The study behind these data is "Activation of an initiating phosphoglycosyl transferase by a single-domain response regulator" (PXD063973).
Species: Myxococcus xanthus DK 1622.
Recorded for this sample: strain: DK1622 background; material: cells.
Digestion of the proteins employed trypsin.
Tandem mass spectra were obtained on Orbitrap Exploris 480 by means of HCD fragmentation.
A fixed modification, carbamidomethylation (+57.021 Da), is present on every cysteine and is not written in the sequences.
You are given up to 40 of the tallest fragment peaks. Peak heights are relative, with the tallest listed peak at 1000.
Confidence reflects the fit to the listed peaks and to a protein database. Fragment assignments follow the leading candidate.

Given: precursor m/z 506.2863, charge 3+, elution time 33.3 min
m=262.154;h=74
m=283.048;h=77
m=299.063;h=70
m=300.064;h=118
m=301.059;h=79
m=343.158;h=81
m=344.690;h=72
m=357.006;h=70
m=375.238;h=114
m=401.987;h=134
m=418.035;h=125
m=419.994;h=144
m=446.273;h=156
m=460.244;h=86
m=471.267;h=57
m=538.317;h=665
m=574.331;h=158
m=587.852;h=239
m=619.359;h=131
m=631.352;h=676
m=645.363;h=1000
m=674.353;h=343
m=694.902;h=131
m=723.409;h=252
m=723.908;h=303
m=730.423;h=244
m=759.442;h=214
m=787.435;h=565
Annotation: -
Peptide: unknown
Precursor neutral mass: 1515.837 Da